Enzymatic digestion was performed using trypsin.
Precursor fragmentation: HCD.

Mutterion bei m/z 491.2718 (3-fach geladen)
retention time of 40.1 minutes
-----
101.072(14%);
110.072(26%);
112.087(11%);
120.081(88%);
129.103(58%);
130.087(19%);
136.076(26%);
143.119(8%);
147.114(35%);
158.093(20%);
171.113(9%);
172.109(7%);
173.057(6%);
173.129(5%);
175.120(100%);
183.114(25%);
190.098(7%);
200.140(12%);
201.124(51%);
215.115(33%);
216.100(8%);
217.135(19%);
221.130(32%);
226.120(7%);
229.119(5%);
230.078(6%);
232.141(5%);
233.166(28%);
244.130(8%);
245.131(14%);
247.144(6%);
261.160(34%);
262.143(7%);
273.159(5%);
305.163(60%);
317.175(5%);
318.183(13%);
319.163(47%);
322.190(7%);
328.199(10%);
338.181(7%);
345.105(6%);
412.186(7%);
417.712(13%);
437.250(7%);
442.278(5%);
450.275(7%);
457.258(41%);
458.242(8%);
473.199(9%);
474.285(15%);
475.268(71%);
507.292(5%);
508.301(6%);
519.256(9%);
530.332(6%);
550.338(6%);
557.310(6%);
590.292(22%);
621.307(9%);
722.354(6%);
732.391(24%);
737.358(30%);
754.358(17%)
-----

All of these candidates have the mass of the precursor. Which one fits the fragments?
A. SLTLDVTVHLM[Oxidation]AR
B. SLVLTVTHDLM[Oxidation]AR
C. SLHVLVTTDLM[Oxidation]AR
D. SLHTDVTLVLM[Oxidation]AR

Answer: C (SLHVLVTTDLM[Oxidation]AR).

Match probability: 99%
Assignments: imm. H = 110.072; imm. R-NH3 = 112.087; y1-NH3 = 158.093; a2 = 173.129; y1 = 175.120; b2-H2O = 183.114; b2 = 201.124; y4-NH3²⁺ = 245.131; b3 = 338.181; b4 = 437.250; y4-CH4SO = 442.278; b5 = 550.338; y5-CH4SO = 557.310; y5 = 621.307; y6 = 722.354